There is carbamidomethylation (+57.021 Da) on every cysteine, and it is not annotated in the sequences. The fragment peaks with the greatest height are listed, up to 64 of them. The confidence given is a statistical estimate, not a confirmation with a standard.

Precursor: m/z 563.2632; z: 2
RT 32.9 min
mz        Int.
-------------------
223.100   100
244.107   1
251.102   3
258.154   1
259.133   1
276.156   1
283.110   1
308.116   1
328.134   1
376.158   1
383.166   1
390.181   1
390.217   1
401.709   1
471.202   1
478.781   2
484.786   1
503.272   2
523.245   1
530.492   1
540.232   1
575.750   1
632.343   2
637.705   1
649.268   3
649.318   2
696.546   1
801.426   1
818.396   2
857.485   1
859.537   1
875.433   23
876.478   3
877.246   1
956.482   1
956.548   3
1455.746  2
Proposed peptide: SYGWELNEK 99%
Modifications: none | Precursor mass error: -1.8 ppm | Intensity explained: 79% | Protein: Glutathione reductase (COLO4_20266, A0A1R3J0S5) | Protein's organism: Corchorus olitorius | Order not fixed by the main ion series: S1-Y2, L6-N7, E8-K9
Peak labels: 223.100 (a2); 244.107 (int(GW)); 251.102 (b2); 258.154 (y2-H2O); 259.133 (y2-NH3); 276.156 (y2); 308.116 (b3); 503.272 (y4); 632.343 (y5); 818.396 (y6); 875.433 (y7)

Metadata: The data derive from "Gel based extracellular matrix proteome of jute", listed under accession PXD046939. The sample was sourced from Corchorus olitorius. Seedling ECM isolated by grinding, washing, CaCl2 extraction, filtration, concentration and dialysis; 1-D SDS-PAGE, Coomassie staining, in-gel trypsin digestion of bands; Eksigent nanoLC C18 on TripleTOF 6600, positive IDA mode. The sample: strain: O-4; material: seedling. Enzyme: trypsin. Acquired on TripleTOF 6600.